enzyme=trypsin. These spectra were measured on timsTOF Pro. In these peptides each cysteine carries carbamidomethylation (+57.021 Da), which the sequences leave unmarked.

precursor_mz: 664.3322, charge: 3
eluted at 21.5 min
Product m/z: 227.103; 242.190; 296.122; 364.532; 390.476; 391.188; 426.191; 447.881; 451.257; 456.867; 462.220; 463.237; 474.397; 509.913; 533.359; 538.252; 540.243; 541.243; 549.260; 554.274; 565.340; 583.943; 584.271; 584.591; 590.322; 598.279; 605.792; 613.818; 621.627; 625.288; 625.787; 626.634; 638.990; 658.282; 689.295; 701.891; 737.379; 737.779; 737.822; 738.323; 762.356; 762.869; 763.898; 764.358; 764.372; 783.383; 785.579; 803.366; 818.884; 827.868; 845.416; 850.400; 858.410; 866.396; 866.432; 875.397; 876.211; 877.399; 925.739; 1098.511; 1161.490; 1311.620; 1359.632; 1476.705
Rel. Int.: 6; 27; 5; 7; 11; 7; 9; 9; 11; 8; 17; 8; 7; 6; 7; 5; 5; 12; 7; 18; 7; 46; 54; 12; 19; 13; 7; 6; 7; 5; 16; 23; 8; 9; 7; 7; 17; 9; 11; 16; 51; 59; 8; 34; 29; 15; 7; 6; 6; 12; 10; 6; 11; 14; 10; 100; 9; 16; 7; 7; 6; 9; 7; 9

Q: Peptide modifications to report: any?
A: No modification to report.

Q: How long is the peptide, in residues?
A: Length: 17 residues.

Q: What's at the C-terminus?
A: K = lysine.

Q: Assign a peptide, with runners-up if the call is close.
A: LKPEPDTLCAEFKADEK (prob. 99%)

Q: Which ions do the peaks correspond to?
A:
m/z 242.190: b2+
m/z 391.188: y3+
m/z 451.257: b4-NH3+
m/z 462.220: y4+
m/z 540.243: y9-H2O++
m/z 549.260: y9++
m/z 554.274: b10-H2O++
m/z 565.340: b5+
m/z 583.943: y15+++
m/z 590.322: y5+
m/z 605.792: y10++
m/z 626.634: y16+++
m/z 737.379: y6+
m/z 762.356: y13++
m/z 764.372: b7-NH3+
m/z 858.410: b15++
m/z 866.396: y15-H2O++
m/z 866.432: y7+
m/z 875.397: y15++
m/z 1311.620: y11+